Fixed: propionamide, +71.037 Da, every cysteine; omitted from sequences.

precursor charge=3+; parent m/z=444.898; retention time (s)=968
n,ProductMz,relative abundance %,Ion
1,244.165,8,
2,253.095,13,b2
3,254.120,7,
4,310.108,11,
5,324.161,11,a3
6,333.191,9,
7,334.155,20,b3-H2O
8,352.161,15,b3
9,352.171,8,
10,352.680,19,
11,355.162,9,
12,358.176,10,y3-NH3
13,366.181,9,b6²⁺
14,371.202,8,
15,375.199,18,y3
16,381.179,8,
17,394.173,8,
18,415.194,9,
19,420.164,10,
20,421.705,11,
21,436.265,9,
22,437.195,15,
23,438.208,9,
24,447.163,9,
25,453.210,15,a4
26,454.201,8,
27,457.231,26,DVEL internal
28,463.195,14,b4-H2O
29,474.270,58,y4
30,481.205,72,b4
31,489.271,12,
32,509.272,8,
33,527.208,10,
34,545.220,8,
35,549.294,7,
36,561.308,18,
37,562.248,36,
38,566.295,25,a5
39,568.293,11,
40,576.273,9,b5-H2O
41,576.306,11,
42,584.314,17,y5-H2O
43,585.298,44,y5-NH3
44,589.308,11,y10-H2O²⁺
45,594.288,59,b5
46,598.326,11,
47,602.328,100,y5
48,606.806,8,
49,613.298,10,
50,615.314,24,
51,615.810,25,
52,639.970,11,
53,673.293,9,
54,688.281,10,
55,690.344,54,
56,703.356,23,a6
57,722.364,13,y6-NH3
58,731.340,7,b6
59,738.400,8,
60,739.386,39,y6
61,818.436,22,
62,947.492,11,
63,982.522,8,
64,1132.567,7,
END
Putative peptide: HDVELHQVAER, probability 99%
Calculated monoisotopic mass: 1331.6582 Da | Taxon: Homo sapiens | Peptide ends: one end was not made by the enzyme | Order not shown by the fragments: H1-D2, A9-R11

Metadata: Sampled organism(s): Homo sapiens. Protease for the digest: trypsin. Measurements were performed with timsTOF Pro as the instrument.